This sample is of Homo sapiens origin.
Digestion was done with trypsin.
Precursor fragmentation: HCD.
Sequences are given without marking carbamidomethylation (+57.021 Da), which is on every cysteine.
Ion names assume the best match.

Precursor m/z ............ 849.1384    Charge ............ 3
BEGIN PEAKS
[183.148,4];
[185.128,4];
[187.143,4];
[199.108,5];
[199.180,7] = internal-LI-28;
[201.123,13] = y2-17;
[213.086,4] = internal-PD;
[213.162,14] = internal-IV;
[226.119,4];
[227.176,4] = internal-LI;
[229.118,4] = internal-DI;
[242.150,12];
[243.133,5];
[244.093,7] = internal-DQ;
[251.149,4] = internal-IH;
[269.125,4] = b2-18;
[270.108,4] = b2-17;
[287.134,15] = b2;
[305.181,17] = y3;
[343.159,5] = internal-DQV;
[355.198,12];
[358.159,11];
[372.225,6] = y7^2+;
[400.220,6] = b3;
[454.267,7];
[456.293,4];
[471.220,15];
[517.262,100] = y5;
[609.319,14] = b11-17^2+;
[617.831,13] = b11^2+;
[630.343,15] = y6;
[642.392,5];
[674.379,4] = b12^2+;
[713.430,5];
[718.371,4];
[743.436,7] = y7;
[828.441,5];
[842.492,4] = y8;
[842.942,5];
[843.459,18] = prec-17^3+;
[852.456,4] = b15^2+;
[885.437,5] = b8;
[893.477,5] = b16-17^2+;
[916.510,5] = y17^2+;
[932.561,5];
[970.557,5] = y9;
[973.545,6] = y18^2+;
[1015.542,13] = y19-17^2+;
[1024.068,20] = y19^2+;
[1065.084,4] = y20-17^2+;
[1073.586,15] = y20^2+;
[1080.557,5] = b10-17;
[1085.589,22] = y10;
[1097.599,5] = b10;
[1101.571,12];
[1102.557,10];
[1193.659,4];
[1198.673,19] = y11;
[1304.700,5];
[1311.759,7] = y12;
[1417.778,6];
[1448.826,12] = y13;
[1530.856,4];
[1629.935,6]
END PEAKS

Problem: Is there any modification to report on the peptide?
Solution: Yes. To report: carbamylation on the N-terminus.

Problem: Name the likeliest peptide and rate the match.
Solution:
#1 [Carbamyl]-KDIVTNNGVIHLIDQVLIPDSAK 99%

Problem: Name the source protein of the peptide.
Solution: Periostin (POSTN, Q15063), residues 349 to 371.

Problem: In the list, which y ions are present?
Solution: y3, y5, y6, y7, y8, y9, y10, y11, y12, y13, y17, y18, y19 and y20.

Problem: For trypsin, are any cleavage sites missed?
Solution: 1 missed, following K1.

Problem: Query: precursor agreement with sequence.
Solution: Compared with the calculated m/z (849.1377), the error amounts to +0.9 ppm.